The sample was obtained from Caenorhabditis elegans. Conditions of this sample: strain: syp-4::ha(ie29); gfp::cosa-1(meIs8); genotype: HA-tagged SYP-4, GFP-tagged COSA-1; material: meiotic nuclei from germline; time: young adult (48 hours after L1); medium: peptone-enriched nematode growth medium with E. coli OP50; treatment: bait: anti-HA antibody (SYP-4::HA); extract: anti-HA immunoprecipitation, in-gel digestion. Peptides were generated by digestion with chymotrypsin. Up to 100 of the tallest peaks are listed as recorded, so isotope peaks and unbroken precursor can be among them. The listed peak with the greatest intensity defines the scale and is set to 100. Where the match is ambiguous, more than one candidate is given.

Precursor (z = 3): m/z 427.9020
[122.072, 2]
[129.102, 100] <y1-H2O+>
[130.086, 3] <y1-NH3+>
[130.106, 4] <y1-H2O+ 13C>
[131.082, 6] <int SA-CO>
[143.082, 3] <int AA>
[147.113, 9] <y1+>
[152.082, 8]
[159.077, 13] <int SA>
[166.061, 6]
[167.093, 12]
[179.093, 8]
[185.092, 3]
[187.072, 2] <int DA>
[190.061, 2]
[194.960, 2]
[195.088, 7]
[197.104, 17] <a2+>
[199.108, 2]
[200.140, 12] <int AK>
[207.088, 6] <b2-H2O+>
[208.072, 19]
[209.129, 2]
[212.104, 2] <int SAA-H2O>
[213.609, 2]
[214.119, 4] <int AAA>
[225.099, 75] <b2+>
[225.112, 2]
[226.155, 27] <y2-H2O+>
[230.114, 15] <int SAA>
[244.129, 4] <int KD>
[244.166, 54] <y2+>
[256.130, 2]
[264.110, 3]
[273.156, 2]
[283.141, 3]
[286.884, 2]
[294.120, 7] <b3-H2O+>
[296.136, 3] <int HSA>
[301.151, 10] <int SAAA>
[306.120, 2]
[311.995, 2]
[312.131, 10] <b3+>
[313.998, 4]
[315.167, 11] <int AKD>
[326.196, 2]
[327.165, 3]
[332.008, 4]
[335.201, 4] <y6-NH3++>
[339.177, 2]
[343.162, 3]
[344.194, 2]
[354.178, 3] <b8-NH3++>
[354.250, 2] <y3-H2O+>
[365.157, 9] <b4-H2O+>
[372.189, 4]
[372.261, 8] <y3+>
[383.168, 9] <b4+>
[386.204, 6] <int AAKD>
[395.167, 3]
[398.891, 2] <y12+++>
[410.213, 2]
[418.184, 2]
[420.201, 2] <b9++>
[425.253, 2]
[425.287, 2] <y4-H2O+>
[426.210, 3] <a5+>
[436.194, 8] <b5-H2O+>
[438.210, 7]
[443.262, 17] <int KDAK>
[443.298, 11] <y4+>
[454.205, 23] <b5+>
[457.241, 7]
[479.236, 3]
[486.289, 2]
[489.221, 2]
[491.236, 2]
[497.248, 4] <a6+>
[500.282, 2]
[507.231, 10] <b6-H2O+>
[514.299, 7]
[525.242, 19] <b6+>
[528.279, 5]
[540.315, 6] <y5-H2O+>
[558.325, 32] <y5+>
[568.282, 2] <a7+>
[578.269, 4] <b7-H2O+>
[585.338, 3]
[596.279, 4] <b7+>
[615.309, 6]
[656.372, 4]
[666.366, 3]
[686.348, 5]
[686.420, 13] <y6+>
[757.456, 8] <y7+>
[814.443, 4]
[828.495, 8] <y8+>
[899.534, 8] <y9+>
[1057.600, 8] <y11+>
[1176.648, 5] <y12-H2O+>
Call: SHSAAAAKDAKPK
Match confidence: 99%
Close rivals: none
Modified residues: none
Formula: C54H92N18O18
Precursor mass error: +0.4 ppm
Share of listed intensity explained: 77%
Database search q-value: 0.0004
From protein: Very long-chain specific acyl-CoA dehydrogenase, mitochondrial (acdh-12, Q19057)
Protein's organism: Caenorhabditis elegans
Precursor neutral mass: 1280.684 Da